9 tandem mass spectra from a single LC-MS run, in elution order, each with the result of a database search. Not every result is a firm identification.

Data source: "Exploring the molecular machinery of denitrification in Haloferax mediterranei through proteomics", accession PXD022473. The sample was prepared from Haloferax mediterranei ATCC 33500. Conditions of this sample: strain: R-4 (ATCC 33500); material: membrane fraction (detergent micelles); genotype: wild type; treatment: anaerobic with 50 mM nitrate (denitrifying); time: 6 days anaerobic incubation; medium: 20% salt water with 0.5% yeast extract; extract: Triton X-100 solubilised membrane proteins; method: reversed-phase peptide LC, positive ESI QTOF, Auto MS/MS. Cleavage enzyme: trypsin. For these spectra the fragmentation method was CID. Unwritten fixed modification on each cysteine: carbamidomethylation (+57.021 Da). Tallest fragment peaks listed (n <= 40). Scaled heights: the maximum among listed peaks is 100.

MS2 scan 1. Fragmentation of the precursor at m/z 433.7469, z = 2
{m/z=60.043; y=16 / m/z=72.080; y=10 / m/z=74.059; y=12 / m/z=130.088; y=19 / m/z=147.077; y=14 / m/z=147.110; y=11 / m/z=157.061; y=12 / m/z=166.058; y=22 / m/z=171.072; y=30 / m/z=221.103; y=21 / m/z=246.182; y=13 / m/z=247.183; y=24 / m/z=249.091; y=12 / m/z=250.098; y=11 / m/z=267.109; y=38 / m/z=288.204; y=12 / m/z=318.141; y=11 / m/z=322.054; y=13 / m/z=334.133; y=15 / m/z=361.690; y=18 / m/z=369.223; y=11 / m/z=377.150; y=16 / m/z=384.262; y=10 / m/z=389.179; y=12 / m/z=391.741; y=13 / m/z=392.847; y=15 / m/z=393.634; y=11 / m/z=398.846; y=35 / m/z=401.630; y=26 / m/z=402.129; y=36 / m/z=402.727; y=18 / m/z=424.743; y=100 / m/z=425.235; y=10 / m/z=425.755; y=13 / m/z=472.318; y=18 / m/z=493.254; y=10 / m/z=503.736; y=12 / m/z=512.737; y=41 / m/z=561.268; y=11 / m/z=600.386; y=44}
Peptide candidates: {"EHGAALIR": "98%"}
Modified residues: none
Formula: C37H63N13O11
Peak labels: 267.109 is b2 | 288.204 is y2 | 369.223 is y7^2+ | 377.150 is b4-H2O | 384.262 is y3-NH3 | 424.743 is precursor-H2O^2+ | 425.235 is precursor-NH3^2+ | 472.318 is y4 | 561.268 is b6-H2O | 600.386 is y6

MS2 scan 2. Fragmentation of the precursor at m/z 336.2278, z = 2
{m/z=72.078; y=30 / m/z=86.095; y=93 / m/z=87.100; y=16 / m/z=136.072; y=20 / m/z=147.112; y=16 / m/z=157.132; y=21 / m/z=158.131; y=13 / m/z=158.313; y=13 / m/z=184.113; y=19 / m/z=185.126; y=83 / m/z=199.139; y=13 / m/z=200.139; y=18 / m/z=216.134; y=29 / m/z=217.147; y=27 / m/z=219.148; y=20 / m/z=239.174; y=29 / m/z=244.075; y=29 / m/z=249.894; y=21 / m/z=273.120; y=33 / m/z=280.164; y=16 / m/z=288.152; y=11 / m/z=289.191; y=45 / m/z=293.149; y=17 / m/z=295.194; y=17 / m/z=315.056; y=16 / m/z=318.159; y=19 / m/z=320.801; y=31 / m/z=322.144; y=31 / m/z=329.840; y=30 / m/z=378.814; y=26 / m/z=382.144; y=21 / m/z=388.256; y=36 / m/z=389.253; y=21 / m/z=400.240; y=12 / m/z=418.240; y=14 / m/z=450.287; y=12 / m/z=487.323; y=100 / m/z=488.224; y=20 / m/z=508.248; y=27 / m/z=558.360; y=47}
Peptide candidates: {"LAVVAAK": "99%"}
Modified residues: none
Formula: C31H58N8O8
Peak labels: 72.078 is immonium V | 86.095 is immonium L/I | 87.100 is immonium L/I M+1 | 147.112 is y1 | 157.132 is a2 | 185.126 is b2 | 200.139 is y2-H2O | 289.191 is y3 | 388.256 is y4 | 487.323 is y5 | 558.360 is y6

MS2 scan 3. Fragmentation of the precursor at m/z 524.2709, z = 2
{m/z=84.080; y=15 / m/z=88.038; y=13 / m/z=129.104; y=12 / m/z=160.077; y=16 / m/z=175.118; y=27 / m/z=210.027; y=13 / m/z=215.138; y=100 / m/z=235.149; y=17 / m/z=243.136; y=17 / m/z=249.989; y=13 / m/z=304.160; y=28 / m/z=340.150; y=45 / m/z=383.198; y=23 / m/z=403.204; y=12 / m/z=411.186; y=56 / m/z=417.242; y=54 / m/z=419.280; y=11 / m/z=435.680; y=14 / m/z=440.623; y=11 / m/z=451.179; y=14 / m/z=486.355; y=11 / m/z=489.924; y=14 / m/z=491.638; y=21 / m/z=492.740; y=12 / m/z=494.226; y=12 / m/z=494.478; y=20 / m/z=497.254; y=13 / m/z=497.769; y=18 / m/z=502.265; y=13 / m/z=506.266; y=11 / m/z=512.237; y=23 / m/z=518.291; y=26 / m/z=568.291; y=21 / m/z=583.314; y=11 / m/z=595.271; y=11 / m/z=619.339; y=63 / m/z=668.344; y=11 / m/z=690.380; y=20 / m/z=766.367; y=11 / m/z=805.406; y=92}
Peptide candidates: {"ELDATTIER": "99%"}
Modified residues: none
Formula: C43H74N12O18
Peak labels: 88.038 is immonium D | 175.118 is y1 | 215.138 is a2 | 243.136 is b2 | 304.160 is y2 | 340.150 is b3-H2O | 403.204 is y7^2+ | 411.186 is b4-H2O | 417.242 is y3 | 512.237 is b5-H2O | 518.291 is y4 | 619.339 is y5 | 690.380 is y6 | 805.406 is y7

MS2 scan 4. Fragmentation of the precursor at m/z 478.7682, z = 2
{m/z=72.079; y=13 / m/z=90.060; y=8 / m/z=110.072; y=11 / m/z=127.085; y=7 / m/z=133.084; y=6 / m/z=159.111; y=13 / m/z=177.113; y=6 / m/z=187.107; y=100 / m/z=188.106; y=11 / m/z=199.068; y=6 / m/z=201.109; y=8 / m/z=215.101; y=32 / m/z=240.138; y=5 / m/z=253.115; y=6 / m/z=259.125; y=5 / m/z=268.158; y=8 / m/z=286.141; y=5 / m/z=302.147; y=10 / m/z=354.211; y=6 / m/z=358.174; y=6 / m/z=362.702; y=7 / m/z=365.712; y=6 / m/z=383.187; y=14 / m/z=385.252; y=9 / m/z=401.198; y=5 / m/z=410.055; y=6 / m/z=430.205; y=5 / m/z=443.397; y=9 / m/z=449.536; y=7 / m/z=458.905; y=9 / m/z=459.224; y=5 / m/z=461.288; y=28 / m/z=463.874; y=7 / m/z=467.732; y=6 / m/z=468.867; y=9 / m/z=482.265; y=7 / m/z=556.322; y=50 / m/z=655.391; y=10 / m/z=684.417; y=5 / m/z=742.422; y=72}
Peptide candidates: {"DVSVGNPLR": "90%"}
Modified residues: none
Formula: C40H69N13O14
Peak labels: 72.079 is immonium V | 187.107 is a2 | 215.101 is b2 | 358.174 is int SVGN | 362.702 is y7-H2O^2+ | 383.187 is b4-H2O | 385.252 is y3 | 401.198 is b4 | 482.265 is y4-NH3 | 556.322 is y5 | 655.391 is y6 | 742.422 is y7

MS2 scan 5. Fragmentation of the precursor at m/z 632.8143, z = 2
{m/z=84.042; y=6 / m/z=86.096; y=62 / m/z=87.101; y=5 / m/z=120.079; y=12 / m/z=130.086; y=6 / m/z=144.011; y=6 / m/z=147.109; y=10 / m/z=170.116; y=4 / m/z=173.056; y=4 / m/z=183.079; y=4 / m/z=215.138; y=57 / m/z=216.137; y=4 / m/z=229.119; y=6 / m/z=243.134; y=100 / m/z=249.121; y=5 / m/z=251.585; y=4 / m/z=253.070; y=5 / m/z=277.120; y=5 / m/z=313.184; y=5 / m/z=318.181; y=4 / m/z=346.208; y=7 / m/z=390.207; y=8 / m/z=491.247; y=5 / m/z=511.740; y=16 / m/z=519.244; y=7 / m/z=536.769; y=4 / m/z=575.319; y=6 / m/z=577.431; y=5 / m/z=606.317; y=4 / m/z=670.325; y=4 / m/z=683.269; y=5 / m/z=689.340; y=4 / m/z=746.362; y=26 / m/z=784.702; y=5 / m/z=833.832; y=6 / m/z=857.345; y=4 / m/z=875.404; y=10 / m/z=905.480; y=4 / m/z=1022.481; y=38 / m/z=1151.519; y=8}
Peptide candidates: {"IEFEGDDLAQK": "90%"}
Modified residues: none
Formula: C55H85N13O21
Peak labels: 86.096 is immonium L/I | 87.101 is immonium L/I M+1 | 120.079 is immonium F | 130.086 is y1-NH3 | 173.056 is int GD | 215.138 is a2 | 229.119 is int DL | 243.134 is b2 | 249.121 is int EF-CO | 277.120 is int EF | 313.184 is int LAQ | 346.208 is y3 | 390.207 is b3 | 491.247 is a4 | 511.740 is y9^2+ | 519.244 is b4 | 689.340 is y6 | 746.362 is y7 | 875.404 is y8 | 1022.481 is y9 | 1151.519 is y10

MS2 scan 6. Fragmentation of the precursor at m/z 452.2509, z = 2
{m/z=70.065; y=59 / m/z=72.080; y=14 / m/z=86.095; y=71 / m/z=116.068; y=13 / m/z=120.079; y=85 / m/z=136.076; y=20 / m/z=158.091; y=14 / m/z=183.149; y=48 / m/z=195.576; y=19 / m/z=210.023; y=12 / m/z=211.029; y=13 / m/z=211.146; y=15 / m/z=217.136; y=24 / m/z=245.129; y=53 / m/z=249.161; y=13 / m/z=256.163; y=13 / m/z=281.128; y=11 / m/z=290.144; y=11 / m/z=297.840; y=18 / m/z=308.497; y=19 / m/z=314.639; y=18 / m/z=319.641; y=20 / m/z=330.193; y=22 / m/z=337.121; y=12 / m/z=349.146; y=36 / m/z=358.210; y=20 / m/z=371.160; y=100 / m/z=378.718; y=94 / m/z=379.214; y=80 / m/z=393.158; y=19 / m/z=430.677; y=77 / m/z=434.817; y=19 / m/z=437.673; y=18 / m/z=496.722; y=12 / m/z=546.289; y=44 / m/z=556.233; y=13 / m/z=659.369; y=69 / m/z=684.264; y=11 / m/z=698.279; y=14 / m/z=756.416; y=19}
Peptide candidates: {"FPILEER": "85%", "none of these": "15%"}
Modified residues: none
Formula: C42H66N10O12
Peak labels: 70.065 is immonium P | 86.095 is immonium L/I | 120.079 is immonium F | 158.091 is y1-NH3 | 183.149 is int PI-CO | 211.146 is int PI | 217.136 is a2 | 245.129 is b2 | 330.193 is y5^2+ | 358.210 is b3 | 378.718 is y6^2+ | 546.289 is y4 | 659.369 is y5 | 756.416 is y6

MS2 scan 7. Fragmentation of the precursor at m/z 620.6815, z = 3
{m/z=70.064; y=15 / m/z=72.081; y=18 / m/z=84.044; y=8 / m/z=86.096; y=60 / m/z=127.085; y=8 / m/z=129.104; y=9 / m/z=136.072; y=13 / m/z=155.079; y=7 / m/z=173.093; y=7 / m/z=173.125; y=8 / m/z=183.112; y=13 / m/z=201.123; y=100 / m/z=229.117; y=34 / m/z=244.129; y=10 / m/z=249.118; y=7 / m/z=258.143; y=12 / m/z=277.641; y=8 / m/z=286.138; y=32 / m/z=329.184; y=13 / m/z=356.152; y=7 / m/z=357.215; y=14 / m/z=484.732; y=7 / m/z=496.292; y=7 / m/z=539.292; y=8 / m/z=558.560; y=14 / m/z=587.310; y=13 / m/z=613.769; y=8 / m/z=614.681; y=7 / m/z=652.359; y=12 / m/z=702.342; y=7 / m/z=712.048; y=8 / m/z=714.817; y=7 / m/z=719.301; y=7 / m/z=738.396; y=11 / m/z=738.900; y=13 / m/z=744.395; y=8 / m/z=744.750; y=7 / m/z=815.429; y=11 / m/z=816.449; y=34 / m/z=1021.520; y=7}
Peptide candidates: {"DLGVTAALVYAFNHGLAK": "60%", "none of these": "40%"}
Peak labels: 72.081 is immonium V | 86.096 is immonium L/I | 155.079 is int TA-H2O | 173.093 is int TA | 201.123 is a2 | 229.117 is b2 | 244.129 is int TAA | 258.143 is a3 | 286.138 is b3 | 652.359 is y12^2+ | 738.396 is y14^2+ | 738.900 is y14^2+ M+1 | 816.449 is y16^2+

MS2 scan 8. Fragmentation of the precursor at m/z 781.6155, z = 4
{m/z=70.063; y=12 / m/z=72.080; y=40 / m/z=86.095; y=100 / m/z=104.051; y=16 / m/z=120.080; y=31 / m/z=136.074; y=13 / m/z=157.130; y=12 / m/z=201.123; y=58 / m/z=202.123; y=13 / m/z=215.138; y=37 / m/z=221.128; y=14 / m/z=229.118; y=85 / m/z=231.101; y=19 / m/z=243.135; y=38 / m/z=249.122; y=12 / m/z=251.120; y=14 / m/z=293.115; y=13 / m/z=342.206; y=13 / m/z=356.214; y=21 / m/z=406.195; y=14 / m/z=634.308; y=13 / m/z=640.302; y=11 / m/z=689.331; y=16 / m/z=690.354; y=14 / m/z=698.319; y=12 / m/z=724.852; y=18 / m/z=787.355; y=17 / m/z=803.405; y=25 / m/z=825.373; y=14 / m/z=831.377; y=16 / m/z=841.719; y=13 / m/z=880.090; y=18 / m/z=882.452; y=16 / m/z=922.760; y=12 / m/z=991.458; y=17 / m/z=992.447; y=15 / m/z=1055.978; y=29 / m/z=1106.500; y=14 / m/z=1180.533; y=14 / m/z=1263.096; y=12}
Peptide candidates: {"DLLEYMFTEFDDGVAVGSHDPSMIAHAR": "90%"}
Modified residues: none
Formula: C137H203N35O45S2
Peak labels: 70.063 is immonium P | 72.080 is immonium V | 86.095 is immonium L/I | 104.051 is immonium M | 120.080 is immonium F | 136.074 is immonium Y | 201.123 is a2 | 221.128 is int FT-CO | 229.118 is b2 | 249.122 is int FT | 342.206 is b3 | 356.214 is int LLE | 406.195 is int LEY | 634.308 is b5 | 689.331 is y13^2+ | 724.852 is y14^2+ | 882.452 is y8 | 991.458 is y19^2+ | 1055.978 is y20^2+ | 1106.500 is y21^2+

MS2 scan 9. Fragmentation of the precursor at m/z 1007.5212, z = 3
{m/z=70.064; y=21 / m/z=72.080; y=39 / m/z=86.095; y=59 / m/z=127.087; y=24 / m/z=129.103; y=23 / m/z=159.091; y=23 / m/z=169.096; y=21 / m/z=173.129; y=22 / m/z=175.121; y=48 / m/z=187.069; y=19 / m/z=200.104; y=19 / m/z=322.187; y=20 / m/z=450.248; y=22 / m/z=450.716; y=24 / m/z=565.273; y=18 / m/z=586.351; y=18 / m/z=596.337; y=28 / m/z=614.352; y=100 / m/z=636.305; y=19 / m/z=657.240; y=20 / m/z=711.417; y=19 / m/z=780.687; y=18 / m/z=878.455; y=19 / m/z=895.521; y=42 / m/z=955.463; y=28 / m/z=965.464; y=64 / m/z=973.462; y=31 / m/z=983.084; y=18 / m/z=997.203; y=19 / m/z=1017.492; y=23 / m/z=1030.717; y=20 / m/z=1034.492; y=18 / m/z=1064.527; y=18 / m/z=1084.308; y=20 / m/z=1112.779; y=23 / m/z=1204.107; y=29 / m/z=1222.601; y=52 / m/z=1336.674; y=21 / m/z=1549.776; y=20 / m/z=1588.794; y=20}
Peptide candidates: {"VTATQIPAIEFTQADVLGTVSELADQFR": "90%"}
Modified residues: none
Formula: C134H214N34O45
Peak labels: 70.064 is immonium P | 72.080 is immonium V | 86.095 is immonium L/I | 169.096 is int PA | 173.129 is a2 | 175.121 is y1 | 187.069 is int AD | 200.104 is int QA | 322.187 is y2 | 450.248 is y3 | 565.273 is y4 | 586.351 is a6 | 596.337 is b6-H2O | 614.352 is b6 | 636.305 is y5 | 711.417 is b7 | 895.521 is b9 | 965.464 is y8 | 1064.527 is y9 | 1204.107 is y22^2+ | 1222.601 is y11 | 1549.776 is y14